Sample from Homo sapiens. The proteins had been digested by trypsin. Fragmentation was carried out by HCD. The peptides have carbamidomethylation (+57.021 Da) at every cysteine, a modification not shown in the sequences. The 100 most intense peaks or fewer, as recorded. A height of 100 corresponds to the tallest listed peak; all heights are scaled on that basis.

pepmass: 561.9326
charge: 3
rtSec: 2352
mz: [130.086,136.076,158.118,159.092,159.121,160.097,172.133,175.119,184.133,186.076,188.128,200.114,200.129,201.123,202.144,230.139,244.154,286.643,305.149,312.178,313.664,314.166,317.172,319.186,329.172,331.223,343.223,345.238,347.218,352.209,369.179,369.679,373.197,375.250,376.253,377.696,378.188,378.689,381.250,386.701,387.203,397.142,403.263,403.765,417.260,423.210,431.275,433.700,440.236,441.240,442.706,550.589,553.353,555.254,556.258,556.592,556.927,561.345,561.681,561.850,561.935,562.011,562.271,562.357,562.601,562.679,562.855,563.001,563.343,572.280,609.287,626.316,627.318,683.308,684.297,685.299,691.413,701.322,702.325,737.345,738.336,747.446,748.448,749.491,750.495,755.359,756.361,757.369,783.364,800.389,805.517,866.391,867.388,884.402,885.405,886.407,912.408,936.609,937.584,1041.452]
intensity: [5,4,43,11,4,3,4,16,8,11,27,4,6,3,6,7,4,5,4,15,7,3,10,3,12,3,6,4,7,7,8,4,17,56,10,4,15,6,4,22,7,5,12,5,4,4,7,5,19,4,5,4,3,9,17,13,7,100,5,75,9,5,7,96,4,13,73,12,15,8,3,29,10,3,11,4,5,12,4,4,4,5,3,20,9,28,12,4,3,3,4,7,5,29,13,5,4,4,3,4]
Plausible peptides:
#1 (+43.01)-RKEDEVEEWQHR	0.99
Elemental formula: C70H106N24O25; Protein match: Ezrin (EZR, P15311); Position in protein: 437-448; Taxon: Homo sapiens; Measured neutral mass: 1682.776 Da; Order not fixed by the main ion series: K2-D4
Assigned peaks:
* 159.09 = imm W
* 160.10 = imm W iso1
* 175.12 = y1
* 200.11 = b1
* 286.64 = b4(2+)
* 305.15 = y4-NH3(2+)
* 312.18 = y2
* 313.66 = y4(2+)
* 314.17 = y4(2+) iso1
* 369.18 = y5-H2O(2+)
* 369.68 = y5-H2O(2+) iso1
* 378.19 = y5(2+)
* 378.69 = y5(2+) iso1
* 423.21 = y3-NH3
* 433.70 = y6-H2O(2+)
* 440.24 = y3
* 441.24 = y3 iso1
* 442.71 = y6(2+)
* 555.25 = b4-NH3
* 556.26 = prec-NH3(3+)
* 556.59 = prec-NH3(3+) iso1
* 556.93 = prec-NH3(3+) iso2
* 561.94 = prec(3+)
* 562.27 = prec(3+) iso1
* 562.60 = prec(3+) iso2
* 572.28 = b4
* 609.29 = y4-NH3
* 626.32 = y4
* 627.32 = y4 iso1
* 683.31 = b5-H2O
* 684.30 = b5-NH3
* 685.30 = b5-NH3 iso1
* 701.32 = b5
* 702.33 = b5 iso1
* 737.35 = y5-H2O
* 738.34 = y5-NH3
* 755.36 = y5
* 756.36 = y5 iso1
* 757.37 = y5 iso2
* 783.36 = b6-NH3
* 800.39 = b6
* 866.39 = y6-H2O
* 867.39 = y6-H2O iso1
* 884.40 = y6
* 885.41 = y6 iso1
* 886.41 = y6 iso2
* 912.41 = b7-NH3
* 1041.45 = b8-NH3